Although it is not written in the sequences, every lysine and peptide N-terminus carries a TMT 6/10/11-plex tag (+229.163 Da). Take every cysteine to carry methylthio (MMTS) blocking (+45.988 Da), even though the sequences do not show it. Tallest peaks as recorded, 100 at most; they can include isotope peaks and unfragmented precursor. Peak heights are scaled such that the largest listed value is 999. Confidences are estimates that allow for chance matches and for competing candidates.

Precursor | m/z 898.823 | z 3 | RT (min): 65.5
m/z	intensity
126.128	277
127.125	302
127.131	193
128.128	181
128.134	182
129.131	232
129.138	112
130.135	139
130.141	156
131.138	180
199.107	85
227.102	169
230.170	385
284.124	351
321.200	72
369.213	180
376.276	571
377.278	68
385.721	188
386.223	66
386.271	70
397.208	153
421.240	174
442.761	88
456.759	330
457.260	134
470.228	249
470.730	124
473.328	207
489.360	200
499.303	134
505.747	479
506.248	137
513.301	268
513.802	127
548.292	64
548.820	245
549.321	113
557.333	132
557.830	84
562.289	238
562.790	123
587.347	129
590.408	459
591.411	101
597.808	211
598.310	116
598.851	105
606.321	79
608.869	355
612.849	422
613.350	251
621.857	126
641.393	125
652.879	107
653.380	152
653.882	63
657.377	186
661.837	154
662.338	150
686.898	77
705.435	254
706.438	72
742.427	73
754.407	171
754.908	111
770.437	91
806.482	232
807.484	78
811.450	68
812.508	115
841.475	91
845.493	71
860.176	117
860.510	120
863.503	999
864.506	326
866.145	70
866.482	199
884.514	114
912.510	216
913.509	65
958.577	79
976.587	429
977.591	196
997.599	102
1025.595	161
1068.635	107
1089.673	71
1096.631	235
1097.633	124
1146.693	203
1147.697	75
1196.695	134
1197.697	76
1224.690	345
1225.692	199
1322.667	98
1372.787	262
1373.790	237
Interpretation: RSVS(ph)EAALAQPEGLLGTDTLK 95%
Elemental formula: C108[13C]8H199N28[15N]2O40P
Calculated mass: 2693.4407 Da
Bond coverage: 15 of 20
Protein match: Hormone-sensitive lipase (Lipe, P54310)
Neutral mass: 2693.447 Da
Residues the ladder does not order: S2-A6, P11-E12
Ion assignments: 863.503 = y(6), 376.276 = y(1), 505.747 = b(7)++, 590.408 = y(3), 976.587 = y(7), 612.849 = b(10)-H3PO4++, 230.170 = intact tag, 284.124 = int. PEG, 1224.690 = b(10)-H3PO4, 456.759 = b(7)-H3PO4++, 864.506 = y(6) M+1, 127.125 = tag reporter, 126.128 = tag reporter, 513.301 = b(8)-H3PO4++, 1372.787 = y(11), 705.435 = y(4), 613.350 = b(10)-H3PO4++ M+1, 470.228 = b(6)++, 548.820 = b(9)-H3PO4++, 562.289 = b(8)++, 1373.790 = y(11) M+1, 1096.631 = b(9)-H3PO4, 129.131 = tag reporter, 806.482 = y(5), 912.510 = b(7)-H3PO4, 597.808 = b(9)++, 1146.693 = y(9), 489.360 = y(2), 1225.692 = b(10)-H3PO4 M+1, 977.591 = y(7) M+1, 127.131 = tag reporter, 385.721 = b(5)-H3PO4++, 128.134 = tag reporter, 128.128 = tag reporter, 131.138 = tag reporter, 421.240 = b(6)-H3PO4++, 754.407 = b(13)-H3PO4++, 227.102 = int. PE, 1025.595 = b(8)-H3PO4, 130.141 = tag reporter, 661.837 = b(10)++, 397.208 = int. PEGL, 662.338 = b(10)++ M+1, 130.135 = tag reporter, 506.248 = b(7)++ M+1, 457.260 = b(7)-H3PO4++ M+1, 513.802 = b(8)-H3PO4++ M+1, 641.393 = b(4)-H3PO4, 470.730 = b(6)++ M+1, 1097.633 = b(9)-H3PO4 M+1, 562.790 = b(8)++ M+1, 598.310 = b(9)++ M+1, 549.321 = b(9)-H3PO4++ M+1, 129.138 = tag reporter, 754.908 = b(13)-H3PO4++ M+1, 591.411 = y(3) M+1, 1322.667 = b(10), 770.437 = b(5)-H3PO4, 841.475 = b(6)-H3PO4, 199.107 = int. PE-CO, 958.577 = y(7)-H2O, 807.484 = y(5) M+1, 686.898 = y(11)++, 1147.697 = y(9) M+1, 321.200 = b(4)-H3PO4++, 706.438 = y(4) M+1, 1089.673 = y(8), 845.493 = y(6)-H2O, 386.271 = b(1), 377.278 = y(1) M+1, 386.223 = b(5)-H3PO4++ M+1, 913.509 = b(7)-H3PO4 M+1

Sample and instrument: Source organism: Mus musculus. Sample conditions: strain: C57BL/6J; material: quadriceps muscle; extract: TiO2 phosphopeptide enrichment (acetyl-lysine flow-through); sex: male; mixed groups: young, aged, aged + Corylin, pooled reference. The proteins had been digested by trypsin. These spectra were measured on Orbitrap Fusion Lumos.